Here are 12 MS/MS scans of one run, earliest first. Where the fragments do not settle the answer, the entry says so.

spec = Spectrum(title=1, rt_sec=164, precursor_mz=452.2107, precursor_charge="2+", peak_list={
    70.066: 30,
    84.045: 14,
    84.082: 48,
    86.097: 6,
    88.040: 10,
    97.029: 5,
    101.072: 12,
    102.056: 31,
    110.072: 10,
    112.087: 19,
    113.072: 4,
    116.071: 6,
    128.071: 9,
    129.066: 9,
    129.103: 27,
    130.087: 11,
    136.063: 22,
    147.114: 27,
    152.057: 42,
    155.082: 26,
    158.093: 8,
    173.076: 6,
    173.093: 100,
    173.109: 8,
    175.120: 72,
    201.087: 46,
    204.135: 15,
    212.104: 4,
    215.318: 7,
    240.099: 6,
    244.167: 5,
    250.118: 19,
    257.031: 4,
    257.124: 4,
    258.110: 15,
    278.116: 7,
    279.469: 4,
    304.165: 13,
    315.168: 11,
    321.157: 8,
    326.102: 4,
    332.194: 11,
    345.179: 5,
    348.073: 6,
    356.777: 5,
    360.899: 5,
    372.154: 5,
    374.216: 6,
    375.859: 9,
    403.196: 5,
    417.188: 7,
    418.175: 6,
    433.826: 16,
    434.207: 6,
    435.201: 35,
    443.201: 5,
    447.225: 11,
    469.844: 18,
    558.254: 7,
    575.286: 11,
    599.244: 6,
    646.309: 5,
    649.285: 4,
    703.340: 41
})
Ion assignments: 147.114: y(1) +K | 204.135: y(2) +G | 332.194: y(3) +Q | 447.225: y(4) +N[+0.9840] | 575.286: y(5) +Q | 703.340: y(7) +GA | 201.087: b(2) +AE | 258.110: b(3) +G | 129.103: y(1)-H2O | 130.087: y(1)-NH3 | 315.168: y(3)-NH3 | 558.254: y(5)-NH3 | 240.099: b(3)-H2O | 173.093: a(2) | 257.124: GAQ internal | 372.154: QN[+0.9840]Q internal | 84.045: imm E-H2O | 84.082: imm K-NH3 | 101.072: imm Q | 102.056: imm E
Match: AEGAQN[+0.9840]QGK, probability 0.95
Formula: C35H58N12O16 | Monoisotopic mass: 902.4094 Da | Matched intensity: 47% | Bond coverage: 7 of 8

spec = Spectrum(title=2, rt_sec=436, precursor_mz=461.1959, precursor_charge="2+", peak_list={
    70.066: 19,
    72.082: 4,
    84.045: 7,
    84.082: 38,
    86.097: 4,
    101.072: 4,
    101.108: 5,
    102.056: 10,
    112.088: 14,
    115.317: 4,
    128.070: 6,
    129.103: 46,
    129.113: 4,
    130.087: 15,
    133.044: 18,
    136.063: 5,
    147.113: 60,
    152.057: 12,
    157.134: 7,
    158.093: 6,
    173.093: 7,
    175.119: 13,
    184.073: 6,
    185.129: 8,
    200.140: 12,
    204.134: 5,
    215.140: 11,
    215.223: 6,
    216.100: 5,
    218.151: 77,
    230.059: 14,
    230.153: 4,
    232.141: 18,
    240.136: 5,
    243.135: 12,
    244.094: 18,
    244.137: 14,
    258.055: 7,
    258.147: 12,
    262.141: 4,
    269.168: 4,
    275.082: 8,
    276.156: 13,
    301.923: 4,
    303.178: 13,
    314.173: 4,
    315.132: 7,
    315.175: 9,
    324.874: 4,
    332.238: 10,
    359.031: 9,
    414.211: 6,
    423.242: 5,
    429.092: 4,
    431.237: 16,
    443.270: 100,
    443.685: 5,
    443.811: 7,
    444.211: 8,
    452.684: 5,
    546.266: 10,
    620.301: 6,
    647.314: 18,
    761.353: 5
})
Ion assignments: 175.119: y(1) +R | 232.141: y(2) +G | 303.178: y(3) +A | 431.237: y(4) +Q | 546.266: y(5) +D | 647.314: y(6) +T | 761.353: y(7) +N | 275.082: b(2) +C[+57.0215]N | 158.093: y(1)-NH3 | 414.211: y(4)-NH3 | 258.055: b(2)-NH3 | 133.044: a(1) | 452.684: precursor-NH3^2 | 84.045: imm Q-NH3 | 101.072: imm Q | 112.088: imm R-NH3 | 129.113: imm R
Match: C[+57.0215]NTDQAGR, probability 0.99
Formula: C33H56N14O15S | Monoisotopic mass: 920.3770 Da | Matched intensity: 21% | Bond coverage: 7 of 7

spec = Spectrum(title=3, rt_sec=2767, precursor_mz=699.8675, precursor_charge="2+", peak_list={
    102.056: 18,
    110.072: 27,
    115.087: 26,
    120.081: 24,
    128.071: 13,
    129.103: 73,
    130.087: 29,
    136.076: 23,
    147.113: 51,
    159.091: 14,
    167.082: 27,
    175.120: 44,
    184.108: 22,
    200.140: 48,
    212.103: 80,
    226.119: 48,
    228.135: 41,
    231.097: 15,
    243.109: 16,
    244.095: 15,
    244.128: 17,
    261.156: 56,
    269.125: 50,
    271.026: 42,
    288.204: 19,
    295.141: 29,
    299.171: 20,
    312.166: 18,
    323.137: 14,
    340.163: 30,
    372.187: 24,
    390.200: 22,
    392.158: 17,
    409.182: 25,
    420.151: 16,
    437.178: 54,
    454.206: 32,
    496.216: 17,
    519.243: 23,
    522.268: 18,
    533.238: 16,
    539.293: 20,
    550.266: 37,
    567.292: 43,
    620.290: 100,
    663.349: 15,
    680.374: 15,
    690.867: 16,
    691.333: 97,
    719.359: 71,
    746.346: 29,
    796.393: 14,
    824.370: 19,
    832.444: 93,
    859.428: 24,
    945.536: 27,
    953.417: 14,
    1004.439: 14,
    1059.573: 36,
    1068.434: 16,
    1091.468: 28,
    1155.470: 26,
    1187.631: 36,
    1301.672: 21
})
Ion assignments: 147.113: y(1) +K | 261.156: y(2) +N | 390.200: y(3) +E | 519.243: y(4) +E | 620.290: y(5) +T | 719.359: y(6) +V | 832.444: y(7) +L | 945.536: y(8) +I | 1059.573: y(9) +N | 1187.631: y(11) +GA | 1301.672: y(12) +N | 212.103: b(2) +PN | 269.125: b(3) +G | 340.163: b(4) +A | 454.206: b(5) +N | 567.292: b(6) +I | 680.374: b(7) +L | 129.103: y(1)-H2O | 130.087: y(1)-NH3 | 244.128: y(2)-NH3 | 372.187: y(3)-H2O | 323.137: b(4)-NH3 | 437.178: b(5)-NH3 | 550.266: b(6)-NH3 | 663.349: b(7)-NH3 | 184.108: a(2) | 312.166: a(4) | 539.293: a(6) | 690.867: precursor-H2O^2 | 200.140: NI-CO internal | 228.135: NI internal | 231.097: TE internal | 243.109: NGA internal | 244.095: EN internal | 299.171: ANI internal | 102.056: imm E
Match: PNGANILVTEENK, probability 0.99
Formula: C59H99N17O22 | Monoisotopic mass: 1397.7151 Da | Matched intensity: 64% | Bond coverage: 12 of 12

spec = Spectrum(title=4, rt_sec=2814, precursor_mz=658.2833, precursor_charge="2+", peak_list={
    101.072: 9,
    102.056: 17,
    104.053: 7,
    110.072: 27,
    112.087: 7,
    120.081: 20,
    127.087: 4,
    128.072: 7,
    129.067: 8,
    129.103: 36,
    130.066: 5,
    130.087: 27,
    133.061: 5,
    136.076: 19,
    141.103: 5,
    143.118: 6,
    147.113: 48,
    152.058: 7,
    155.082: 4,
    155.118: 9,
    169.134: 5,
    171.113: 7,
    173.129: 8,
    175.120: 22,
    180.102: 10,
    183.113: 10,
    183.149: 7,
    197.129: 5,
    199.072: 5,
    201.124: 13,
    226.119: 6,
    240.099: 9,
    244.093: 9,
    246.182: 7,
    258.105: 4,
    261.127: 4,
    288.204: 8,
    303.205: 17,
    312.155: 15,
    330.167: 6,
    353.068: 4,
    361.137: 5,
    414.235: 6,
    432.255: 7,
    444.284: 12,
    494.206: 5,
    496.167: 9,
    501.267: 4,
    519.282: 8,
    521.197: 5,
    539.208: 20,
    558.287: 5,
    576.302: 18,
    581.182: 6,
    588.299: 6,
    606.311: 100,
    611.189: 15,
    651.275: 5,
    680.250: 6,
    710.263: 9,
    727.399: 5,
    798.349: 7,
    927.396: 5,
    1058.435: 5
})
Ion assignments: 147.113: y(1) +K | 246.182: y(2) +V | 303.205: y(3) +G | 519.282: y(5) +SE | 606.311: y(6) +S | 201.124: b(2) +LS | 496.167: b(4) +E[+52.9115]I | 611.189: b(5) +D | 710.263: b(6) +V | 129.103: y(1)-H2O | 130.087: y(1)-NH3 | 414.235: y(4)-H2O | 501.267: y(5)-H2O | 588.299: y(6)-H2O | 183.113: b(2)-H2O | 173.129: a(2) | 361.137: SSEG internal | 102.056: imm E
Match: LSEIDVSSEGVK + an iron(III) ion in place of three protons (+52.911 Da) (site open), probability 0.90

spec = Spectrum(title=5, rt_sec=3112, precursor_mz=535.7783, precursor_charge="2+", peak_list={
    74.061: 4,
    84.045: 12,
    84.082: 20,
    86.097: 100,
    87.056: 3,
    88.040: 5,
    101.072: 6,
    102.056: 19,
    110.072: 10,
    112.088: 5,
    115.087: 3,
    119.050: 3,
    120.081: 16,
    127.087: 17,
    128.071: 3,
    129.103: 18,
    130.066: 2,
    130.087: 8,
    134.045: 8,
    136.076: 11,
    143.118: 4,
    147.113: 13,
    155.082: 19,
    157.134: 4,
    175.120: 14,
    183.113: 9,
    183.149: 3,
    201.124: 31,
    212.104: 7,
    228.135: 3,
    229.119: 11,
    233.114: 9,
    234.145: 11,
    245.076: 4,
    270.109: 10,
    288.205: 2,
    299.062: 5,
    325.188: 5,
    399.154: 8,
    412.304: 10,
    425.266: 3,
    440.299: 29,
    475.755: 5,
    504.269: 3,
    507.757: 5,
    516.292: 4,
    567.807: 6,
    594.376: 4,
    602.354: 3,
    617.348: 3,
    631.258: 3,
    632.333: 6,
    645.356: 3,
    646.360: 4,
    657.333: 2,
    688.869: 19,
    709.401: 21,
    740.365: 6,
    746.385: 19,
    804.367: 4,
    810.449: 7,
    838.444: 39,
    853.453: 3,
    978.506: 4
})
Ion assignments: 134.045: y(1) +D | 233.114: y(2) +V | 631.258: y(6) | 440.299: b(4) | 594.376: b(6) +PG | 709.401: b(7) +D | 838.444: b(8) +E | 412.304: a(4) | 810.449: a(8) | 270.109: PGD internal | 325.188: GLPG internal | 399.154: PGDE internal | 84.045: imm E-H2O | 86.097: imm L/I | 88.040: imm D | 102.056: imm E | 112.088: imm R-NH3
Match: RLGLPGDEVD, probability 0.98
Formula: C45H75N13O17 | Monoisotopic mass: 1069.5404 Da | Matched intensity: 44% | Bond coverage: 5 of 9

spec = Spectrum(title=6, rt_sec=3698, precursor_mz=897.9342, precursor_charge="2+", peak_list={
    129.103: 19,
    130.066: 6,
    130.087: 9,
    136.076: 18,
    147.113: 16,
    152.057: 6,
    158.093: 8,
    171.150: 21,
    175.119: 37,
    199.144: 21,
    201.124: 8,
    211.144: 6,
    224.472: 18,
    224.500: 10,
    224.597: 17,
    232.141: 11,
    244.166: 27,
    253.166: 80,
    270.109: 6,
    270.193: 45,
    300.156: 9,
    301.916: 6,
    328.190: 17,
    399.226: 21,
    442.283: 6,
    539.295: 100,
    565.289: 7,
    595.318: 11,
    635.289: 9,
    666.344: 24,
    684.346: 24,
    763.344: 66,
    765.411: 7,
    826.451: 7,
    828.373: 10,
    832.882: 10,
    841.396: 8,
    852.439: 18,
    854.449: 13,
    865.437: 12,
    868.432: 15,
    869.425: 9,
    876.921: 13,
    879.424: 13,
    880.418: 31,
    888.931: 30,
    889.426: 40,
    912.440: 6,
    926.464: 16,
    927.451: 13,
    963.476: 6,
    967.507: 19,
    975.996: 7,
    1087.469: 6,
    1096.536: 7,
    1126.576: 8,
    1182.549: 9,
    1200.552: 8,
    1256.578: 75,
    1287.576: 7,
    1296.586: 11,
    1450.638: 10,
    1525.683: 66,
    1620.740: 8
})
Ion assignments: 175.119: y(1) +R | 232.141: y(2) +G | 595.318: y(5) +SYL | 868.432: y(7) +C[+57.0215]I | 967.507: y(8) +V | 1096.536: y(9) +E | 1256.578: y(10) +C[+57.0215] | 1525.683: y(13) +PGD | 763.344: y(13)^2 | 841.396: y(14)^2 +R | 270.193: b(2) +LR | 539.295: b(5) +PGD | 828.373: b(7) +C[+57.0215]E | 1087.469: b(9) +VC[+57.0215] | 1200.552: b(10) +I | 1287.576: b(11) +S | 1450.638: b(12) +Y | 1620.740: b(14) +LG | 158.093: y(1)-NH3 | 832.882: y(14)-NH3^2 | 253.166: b(2)-NH3 | 1182.549: b(10)-H2O | 635.289: b(11)-H2O^2 | 888.931: precursor-H2O^2 | 889.426: precursor-NH3^2 | 201.124: IS internal | 270.109: PGD internal | 136.076: imm Y
Match: LRPGDC[+57.0215]EVC[+57.0215]ISYLGR, probability 0.99
Formula: C75H123N23O24S2 | Monoisotopic mass: 1793.8553 Da | Matched intensity: 60% | Bond coverage: 12 of 14

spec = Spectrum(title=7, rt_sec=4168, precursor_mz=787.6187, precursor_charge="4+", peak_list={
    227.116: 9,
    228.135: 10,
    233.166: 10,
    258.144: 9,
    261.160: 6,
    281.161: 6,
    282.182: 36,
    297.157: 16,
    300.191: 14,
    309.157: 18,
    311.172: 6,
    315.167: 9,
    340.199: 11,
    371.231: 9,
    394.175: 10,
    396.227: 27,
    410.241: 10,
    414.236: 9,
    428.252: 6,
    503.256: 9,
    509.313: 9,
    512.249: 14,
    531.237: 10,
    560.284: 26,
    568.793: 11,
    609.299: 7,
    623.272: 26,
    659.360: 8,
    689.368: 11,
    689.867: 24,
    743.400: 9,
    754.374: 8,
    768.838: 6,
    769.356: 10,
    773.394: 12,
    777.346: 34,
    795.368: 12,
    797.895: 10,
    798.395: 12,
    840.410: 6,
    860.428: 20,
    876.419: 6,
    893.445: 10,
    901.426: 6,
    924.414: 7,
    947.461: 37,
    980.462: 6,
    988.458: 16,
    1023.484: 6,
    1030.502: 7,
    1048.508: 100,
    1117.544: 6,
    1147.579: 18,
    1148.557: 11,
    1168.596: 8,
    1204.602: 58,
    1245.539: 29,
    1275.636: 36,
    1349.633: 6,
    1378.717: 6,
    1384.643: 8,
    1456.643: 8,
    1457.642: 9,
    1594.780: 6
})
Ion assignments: 394.175: y(3) +C[+57.0215]SK | 531.237: y(4) +H | 901.426: y(7) +EQL | 988.458: y(8) +S | 1245.539: y(10) +PC[+57.0215] | 623.272: y(10)^2 | 1456.643: y(12) +PN | 777.346: y(13)^2 +P | 1023.484: b(9) | 512.249: b(9)^2 | 568.793: b(10)^2 +L | 1378.717: b(12) +LE | 689.867: b(12)^2 | 754.374: b(13)^2 +E | 1594.780: b(14) +S | 797.895: b(14)^2 | 1457.642: b(25)^2 | 768.838: y(13)-NH3^2 | 340.199: b(3)-H2O | 560.284: b(10)-NH3^2 | 309.157: PPN internal | 798.395: b(14)^2 iso1
Match: PIFQESPSHLLEESPPNPC[+57.0215]SEQLHC[+57.0215]SK, probability 0.90
Formula: C135H207N37O46S2 | Monoisotopic mass: 3146.4437 Da | Matched intensity: 33% | Bond coverage: 12 of 26

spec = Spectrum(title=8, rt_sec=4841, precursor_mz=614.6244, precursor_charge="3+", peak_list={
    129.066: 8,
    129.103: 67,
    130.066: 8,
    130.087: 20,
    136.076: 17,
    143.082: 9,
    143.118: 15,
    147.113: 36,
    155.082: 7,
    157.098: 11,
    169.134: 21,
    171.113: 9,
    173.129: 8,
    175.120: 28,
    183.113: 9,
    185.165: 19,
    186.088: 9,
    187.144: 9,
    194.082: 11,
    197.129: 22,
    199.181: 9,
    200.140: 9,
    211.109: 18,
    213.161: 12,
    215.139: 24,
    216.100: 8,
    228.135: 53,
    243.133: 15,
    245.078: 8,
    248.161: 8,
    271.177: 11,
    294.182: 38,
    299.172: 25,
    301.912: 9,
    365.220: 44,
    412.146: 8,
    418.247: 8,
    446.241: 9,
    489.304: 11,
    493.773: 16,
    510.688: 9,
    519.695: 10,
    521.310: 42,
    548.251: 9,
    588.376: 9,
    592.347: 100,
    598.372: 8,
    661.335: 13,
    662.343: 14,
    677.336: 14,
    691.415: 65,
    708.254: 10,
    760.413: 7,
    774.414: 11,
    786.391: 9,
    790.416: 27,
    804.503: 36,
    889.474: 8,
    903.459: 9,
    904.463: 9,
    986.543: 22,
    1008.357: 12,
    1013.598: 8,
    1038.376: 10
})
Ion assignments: 147.113: y(1) +K | 294.182: y(2) +F | 365.220: y(3) +A | 183.113: y(3)^2 | 521.310: y(5) +GV | 592.347: y(6) +A | 691.415: y(7) +V | 804.503: y(8) +L | 228.135: b(2) +VQ | 708.254: b(7) | 1038.376: b(10) +DSQ | 129.103: y(1)-H2O | 130.087: y(1)-NH3 | 211.109: b(2)-NH3 | 200.140: a(2) | 129.066: GA internal | 143.118: VA-CO internal | 157.098: GV internal | 171.113: VA internal | 185.165: LV-CO internal | 186.088: QG internal | 213.161: LV internal | 216.100: SQ internal | 299.172: GGAL internal
Match: VQGGALEDSQLVAGVAFK plus an iron(III) ion in place of three protons (+52.911 Da), site not determined, probability 0.90

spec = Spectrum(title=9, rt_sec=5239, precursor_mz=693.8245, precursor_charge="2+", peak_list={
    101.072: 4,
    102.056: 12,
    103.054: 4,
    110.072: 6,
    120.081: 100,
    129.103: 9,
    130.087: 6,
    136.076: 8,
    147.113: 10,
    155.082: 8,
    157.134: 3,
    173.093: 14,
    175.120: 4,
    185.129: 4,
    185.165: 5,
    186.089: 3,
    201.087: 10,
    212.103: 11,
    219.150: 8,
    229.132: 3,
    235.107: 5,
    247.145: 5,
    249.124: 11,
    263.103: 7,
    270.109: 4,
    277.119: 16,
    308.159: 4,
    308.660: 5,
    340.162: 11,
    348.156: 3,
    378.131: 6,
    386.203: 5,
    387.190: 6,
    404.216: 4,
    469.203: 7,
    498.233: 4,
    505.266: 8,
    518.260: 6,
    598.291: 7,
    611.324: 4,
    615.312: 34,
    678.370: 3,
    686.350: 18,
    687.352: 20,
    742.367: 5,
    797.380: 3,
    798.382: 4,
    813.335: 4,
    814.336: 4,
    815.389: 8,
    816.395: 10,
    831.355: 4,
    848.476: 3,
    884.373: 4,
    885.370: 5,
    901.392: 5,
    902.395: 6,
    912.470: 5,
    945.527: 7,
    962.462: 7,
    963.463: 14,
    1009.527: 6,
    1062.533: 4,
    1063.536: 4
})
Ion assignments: 147.113: y(1) +K | 611.324: y(5) | 742.367: y(6) +M | 912.470: y(8) +GL | 1009.527: y(9) +P | 505.266: y(9)^2 | 263.103: b(2) +FD | 378.131: b(3) +D | 129.103: y(1)-H2O | 130.087: y(1)-NH3 | 678.370: y(6)-CH4SO | 848.476: y(8)-CH4SO | 945.527: y(9)-CH4SO | 235.107: a(2) | 270.109: DPG internal | 120.081: imm F
Match: FDDPGLMLM[+15.9949]GFK, probability 0.90
Formula: C63H95N13O18S2 | Monoisotopic mass: 1385.6359 Da | Matched intensity: 35% | Bond coverage: 6 of 11

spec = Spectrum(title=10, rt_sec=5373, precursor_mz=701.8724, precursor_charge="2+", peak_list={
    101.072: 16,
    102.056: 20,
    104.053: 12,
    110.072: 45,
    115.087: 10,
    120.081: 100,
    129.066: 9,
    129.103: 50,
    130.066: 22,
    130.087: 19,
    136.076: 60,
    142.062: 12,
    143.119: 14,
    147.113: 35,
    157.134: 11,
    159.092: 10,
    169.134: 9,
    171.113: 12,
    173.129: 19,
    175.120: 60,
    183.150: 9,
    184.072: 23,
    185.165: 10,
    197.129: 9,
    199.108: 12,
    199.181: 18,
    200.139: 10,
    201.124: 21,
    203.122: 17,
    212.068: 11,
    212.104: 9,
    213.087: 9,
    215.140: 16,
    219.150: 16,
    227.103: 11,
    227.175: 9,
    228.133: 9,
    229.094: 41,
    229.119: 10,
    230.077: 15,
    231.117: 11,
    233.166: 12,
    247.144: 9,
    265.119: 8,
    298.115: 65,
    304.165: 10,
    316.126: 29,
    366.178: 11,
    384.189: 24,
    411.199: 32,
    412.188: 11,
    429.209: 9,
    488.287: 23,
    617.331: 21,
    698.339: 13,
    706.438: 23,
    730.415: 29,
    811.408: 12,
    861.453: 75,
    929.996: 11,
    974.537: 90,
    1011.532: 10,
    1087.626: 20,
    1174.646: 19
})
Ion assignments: 175.120: y(1) +R | 304.165: y(2) +E | 488.287: y(4) +AL | 617.331: y(5) +E | 730.415: y(6) +L | 861.453: y(7) +M | 974.537: y(8) +I | 1087.626: y(9) +I | 1174.646: y(10) +S | 229.094: b(2) +[+57.0215]-GN | 316.126: b(3) +S | 429.209: b(4) +I | 212.068: b(2)-NH3 | 298.115: b(3)-H2O | 411.199: b(4)-H2O | 412.188: b(4)-NH3 | 102.056: imm E | 104.053: imm M
Match: [+57.0215]-GNSIIMLEALER, probability 0.60; another sequence or form, probability 0.40

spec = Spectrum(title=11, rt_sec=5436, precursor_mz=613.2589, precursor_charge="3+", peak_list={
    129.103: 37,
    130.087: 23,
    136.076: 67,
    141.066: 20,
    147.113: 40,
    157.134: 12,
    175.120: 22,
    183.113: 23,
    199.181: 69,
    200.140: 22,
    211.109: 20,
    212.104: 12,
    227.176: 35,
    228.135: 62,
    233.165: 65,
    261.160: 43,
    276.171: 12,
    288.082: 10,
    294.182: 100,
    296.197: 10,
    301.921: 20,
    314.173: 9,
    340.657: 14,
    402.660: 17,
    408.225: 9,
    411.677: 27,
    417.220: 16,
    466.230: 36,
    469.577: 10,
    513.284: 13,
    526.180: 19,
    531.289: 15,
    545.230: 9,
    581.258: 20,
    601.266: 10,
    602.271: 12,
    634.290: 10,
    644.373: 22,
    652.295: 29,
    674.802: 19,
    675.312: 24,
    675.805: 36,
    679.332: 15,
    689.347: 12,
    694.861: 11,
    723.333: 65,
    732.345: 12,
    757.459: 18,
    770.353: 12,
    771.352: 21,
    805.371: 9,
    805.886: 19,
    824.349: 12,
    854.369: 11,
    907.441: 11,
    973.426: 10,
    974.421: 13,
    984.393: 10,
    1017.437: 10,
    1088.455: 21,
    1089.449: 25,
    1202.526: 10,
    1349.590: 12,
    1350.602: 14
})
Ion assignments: 147.113: y(1) +K | 294.182: y(2) +F | 466.230: y(4) +GD | 581.258: y(5) +D | 652.295: y(6) +A | 723.333: y(7) +A | 854.369: y(8) +M | 1017.437: y(9) +Y | 228.135: b(2) +LN | 984.393: b(8) | 129.103: y(1)-H2O | 130.087: y(1)-NH3 | 276.171: y(2)-H2O | 634.290: y(6)-H2O | 211.109: b(2)-NH3 | 200.140: a(2) | 288.082: DGD internal | 136.076: imm Y
Match: LNLEAINYMAADGDFK, carrying an iron(III) ion in place of three protons (+52.911 Da) at an undetermined site, probability 0.90

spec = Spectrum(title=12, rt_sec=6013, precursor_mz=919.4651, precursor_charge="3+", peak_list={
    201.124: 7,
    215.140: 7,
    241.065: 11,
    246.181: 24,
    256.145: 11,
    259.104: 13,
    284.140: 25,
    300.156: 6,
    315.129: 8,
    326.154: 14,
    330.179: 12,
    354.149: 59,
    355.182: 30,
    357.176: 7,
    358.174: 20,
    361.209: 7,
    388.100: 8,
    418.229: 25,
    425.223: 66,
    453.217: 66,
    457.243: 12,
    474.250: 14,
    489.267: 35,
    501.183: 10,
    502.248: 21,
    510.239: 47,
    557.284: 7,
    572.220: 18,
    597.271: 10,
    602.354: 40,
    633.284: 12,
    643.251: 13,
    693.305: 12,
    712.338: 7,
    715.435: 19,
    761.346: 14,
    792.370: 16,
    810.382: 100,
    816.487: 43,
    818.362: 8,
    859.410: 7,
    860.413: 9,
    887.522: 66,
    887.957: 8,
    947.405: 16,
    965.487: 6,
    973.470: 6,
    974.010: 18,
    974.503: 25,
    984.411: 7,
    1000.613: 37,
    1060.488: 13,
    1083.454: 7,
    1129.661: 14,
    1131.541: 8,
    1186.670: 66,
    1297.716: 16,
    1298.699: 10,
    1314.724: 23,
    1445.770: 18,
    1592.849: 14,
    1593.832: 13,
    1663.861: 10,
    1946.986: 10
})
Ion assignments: 246.181: y(2) +VK | 361.209: y(3) +D | 418.229: y(4) +G | 489.267: y(5) +A | 602.354: y(6) +L | 715.435: y(7) +I | 816.487: y(8) +T | 887.522: y(9) +A | 1000.613: y(10) +I | 1186.670: y(12) +GE | 1314.724: y(13) +Q | 1445.770: y(14) +M | 1592.849: y(15) +F | 1663.861: y(16) +A | 974.010: y(18)^2 +PW | 241.065: b(2) +C[+39.9949]P | 354.149: b(3) +L | 453.217: b(4) +V | 510.239: b(5) +G | 597.271: b(6) +S | 810.382: b(8) +NV | 965.487: y(18)-NH3^2 | 693.305: b(7)-H2O | 792.370: b(8)-H2O | 326.154: a(3) | 425.223: a(4) | 215.140: TI internal | 256.145: PW-CO internal | 259.104: GSN internal | 284.140: PW internal | 300.156: GEI internal | 315.129: QGE internal | 357.176: LAGD internal | 358.174: VGSN internal | 502.248: PWAF internal | 633.284: PWAFM internal | 761.346: PWAFMQ internal
Match: C[+39.9949]PLVGSNVPWAFMQGEIATILAGDVK, probability 0.75; another sequence or form, probability 0.25

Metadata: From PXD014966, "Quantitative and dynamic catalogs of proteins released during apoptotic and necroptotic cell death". Sample species: Homo sapiens. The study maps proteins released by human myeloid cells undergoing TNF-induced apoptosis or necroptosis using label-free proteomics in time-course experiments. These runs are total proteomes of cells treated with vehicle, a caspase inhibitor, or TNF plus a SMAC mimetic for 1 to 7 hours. The protein sample was treated with trypsin for digestion. Acquired with HCD fragmentation.